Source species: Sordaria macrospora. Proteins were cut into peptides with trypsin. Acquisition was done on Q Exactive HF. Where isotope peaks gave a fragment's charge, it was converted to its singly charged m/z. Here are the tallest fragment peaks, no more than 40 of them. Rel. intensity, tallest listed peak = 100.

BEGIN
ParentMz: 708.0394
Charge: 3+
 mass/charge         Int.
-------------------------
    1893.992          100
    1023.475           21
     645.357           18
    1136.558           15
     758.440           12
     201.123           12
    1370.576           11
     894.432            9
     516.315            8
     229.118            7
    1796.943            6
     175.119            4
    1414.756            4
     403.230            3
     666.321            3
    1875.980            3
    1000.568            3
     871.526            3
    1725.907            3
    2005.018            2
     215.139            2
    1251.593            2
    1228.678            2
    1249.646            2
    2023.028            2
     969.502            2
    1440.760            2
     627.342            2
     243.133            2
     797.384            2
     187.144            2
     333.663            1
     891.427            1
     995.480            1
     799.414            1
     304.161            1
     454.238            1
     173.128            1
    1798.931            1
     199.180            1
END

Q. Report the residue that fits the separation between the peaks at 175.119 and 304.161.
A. The step is 129.042; glutamate (E) has residue mass 129.043 and matches it.

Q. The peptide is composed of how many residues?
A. Length: 18 residues.

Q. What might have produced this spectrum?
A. VEPAERPDIDELIELVER
ID confidence: 99%

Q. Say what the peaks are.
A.
* 175.119 = y1
* 304.161 = y2
* 403.230 = y3
* 516.315 = y4
* 645.357 = y5
* 758.440 = y6
* 871.526 = y7
* 1000.568 = y8
* 1228.678 = y10
* 1440.760 = y12
* 1725.907 = y14
* 1796.943 = y15
* 1893.992 = y16
* 2023.028 = y17
* 229.118 = b2
* 894.432 = b8
* 1251.593 = b11
* 627.342 = y5-18
* 1875.980 = y16-18
* 2005.018 = y17-18
* 201.123 = a2
* 215.139 = int(EL-28)
* 243.133 = int(EL)
* 454.238 = int(PAER)
* 666.321 = int(PAERPD)

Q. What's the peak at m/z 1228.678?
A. It is y10 at m/z 1228.678: the last 10 residues (IDELIELVER), charge 1+.

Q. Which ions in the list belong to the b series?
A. b2, b8 and b11.

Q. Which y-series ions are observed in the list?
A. y1, y2, y3, y4, y5, y6, y7, y8, y10, y12, y14, y15, y16 and y17.

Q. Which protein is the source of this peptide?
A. non-specific serine/threonine protein kinase (SMACR_00346, A0A8S8ZB19), residues 383 to 400.